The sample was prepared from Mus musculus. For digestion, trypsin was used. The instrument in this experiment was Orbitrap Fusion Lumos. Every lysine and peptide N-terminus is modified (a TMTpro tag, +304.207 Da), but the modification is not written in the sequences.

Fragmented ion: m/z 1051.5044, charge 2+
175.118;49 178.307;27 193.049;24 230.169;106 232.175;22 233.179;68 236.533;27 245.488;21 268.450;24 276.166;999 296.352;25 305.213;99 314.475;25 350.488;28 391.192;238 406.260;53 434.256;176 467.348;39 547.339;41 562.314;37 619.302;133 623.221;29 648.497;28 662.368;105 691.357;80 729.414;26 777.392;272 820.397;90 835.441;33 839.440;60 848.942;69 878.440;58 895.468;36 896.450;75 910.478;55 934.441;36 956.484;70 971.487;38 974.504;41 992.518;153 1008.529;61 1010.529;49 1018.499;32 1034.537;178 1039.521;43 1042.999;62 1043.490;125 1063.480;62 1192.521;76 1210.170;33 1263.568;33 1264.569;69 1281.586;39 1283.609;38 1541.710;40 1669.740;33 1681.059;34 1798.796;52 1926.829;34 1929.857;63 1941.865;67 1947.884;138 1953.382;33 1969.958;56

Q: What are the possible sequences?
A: EQEENEEAKSGED
Confidence in the match: 0.99

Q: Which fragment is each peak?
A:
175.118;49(?) 178.307;27(?) 193.049;24(?) 230.169;106(?) 232.175;22(?) 233.179;68(?) 236.533;27(?) 245.488;21(?) 268.450;24(?) 276.166;999(?) 296.352;25(?) 305.213;99(cleaved tag) 314.475;25(?) 350.488;28(?) 391.192;238(?) 406.260;53(a1) 434.256;176(b1) 467.348;39(?) 547.339;41(?) 562.314;37(b2) 619.302;133(?) 623.221;29(?) 648.497;28(?) 662.368;105(?) 691.357;80(b3) 729.414;26(?) 777.392;272(?) 820.397;90(b4) 835.441;33(?) 839.440;60(y5) 848.942;69(?) 878.440;58(?) 895.468;36(?) 896.450;75(?) 910.478;55(y6) 934.441;36(b5) 956.484;70(?) 971.487;38(?) 974.504;41(?) 992.518;153(?) 1008.529;61(?) 1010.529;49(?) 1018.499;32(?) 1034.537;178(?) 1039.521;43(y7) 1042.999;62(?) 1043.490;125(?) 1063.480;62(b6) 1192.521;76(b7) 1210.170;33(?) 1263.568;33(b8) 1264.569;69(?) 1281.586;39(?) 1283.609;38(?) 1541.710;40(?) 1669.740;33(?) 1681.059;34(?) 1798.796;52(?) 1926.829;34(?) 1929.857;63(?) 1941.865;67(?) 1947.884;138(?) 1953.382;33(?) 1969.958;56(?)

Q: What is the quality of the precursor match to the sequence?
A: The calculated m/z equals 1051.5045; accordingly, the error equals -0.1 ppm.

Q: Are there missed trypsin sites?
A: The missed-cleavage count is 1, with no cut after K9.